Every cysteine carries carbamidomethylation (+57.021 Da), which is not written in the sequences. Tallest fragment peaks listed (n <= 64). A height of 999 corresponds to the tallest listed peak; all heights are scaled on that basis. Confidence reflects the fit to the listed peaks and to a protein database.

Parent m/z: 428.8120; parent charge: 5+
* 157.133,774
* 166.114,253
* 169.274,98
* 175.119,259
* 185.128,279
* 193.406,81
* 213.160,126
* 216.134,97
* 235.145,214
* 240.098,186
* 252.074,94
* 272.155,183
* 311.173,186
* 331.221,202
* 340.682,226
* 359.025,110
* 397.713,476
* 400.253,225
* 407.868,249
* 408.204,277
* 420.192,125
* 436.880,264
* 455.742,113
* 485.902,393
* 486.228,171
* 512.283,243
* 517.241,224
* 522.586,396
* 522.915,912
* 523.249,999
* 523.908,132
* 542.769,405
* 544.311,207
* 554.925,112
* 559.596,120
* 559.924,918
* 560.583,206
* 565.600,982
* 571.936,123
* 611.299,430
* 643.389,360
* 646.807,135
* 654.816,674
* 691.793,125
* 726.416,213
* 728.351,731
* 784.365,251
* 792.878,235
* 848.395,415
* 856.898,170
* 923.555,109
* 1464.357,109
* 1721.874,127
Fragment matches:
* 565.600 = b15^3+
* 157.133 = a2
* 728.351 = y11^2+
* 654.816 = y10^2+
* 611.299 = y9^2+
* 848.395 = y13-17^2+
* 542.769 = y8^2+
* 485.902 = y11^3+
* 185.128 = b2
* 408.204 = y9^3+ 13C
* 436.880 = y10^3+
* 175.119 = y1
* 166.114 = y2^2+
* 784.365 = y12-17^2+
* 407.868 = y9^3+
* 792.878 = y12^2+
* 340.682 = y5^2+
* 331.221 = y2
* 311.173 = b4-18
* 272.155 = y4^2+
* 856.898 = y13^2+
Sequence: ALSGVQQ[+0.9840]FSHFQEHPDRR
Est. probability: 80%
Could also be: ALSGVQ[+0.9840]QFSHFQEHPDRR, probability 15%
Protein's organism: Ferrimicrobium acidiphilum

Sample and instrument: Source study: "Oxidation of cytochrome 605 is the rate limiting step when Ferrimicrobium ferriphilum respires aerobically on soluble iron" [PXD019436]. The origin of the sample is Ferrimicrobium acidiphilum DSM 19497. Digested with trypsin. MS/MS on Orbitrap Fusion, fragmentation by HCD.